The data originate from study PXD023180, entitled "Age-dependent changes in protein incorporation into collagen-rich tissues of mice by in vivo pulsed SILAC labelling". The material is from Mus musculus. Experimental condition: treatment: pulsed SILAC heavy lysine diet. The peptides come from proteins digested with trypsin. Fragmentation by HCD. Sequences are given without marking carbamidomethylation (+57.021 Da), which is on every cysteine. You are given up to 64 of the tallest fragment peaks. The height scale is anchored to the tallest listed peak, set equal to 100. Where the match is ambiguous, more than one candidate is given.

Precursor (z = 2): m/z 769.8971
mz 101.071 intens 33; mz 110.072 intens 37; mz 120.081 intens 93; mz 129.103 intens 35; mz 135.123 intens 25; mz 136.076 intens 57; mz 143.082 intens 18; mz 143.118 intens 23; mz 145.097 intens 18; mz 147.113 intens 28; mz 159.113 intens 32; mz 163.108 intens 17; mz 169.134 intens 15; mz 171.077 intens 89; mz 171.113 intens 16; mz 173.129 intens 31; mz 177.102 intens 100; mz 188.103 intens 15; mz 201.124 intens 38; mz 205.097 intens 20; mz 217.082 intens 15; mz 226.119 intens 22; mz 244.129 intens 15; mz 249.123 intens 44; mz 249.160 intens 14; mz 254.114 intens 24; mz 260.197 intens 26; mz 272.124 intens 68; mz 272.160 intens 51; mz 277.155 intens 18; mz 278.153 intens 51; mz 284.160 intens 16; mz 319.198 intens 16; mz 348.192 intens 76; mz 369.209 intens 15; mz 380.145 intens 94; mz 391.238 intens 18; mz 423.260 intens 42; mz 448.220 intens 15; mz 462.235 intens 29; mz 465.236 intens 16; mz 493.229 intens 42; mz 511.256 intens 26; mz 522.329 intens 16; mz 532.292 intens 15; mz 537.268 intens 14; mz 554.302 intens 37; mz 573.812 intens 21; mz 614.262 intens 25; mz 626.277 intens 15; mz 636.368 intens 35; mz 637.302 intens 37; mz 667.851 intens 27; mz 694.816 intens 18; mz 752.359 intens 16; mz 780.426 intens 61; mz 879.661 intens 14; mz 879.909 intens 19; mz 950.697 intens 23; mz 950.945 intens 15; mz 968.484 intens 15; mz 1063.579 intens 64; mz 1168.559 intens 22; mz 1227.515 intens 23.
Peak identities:
y(1)-18	135.12
a(2)	173.13
b(2)	201.12
b(3)	272.16
y(3)	369.21
y(6)	636.37
y(9)	968.48
y(11)	1168.56
Top candidate: SIAVAETACPGITDK(+6.02) [75%]
Precursor neutral mass: 1537.780 Da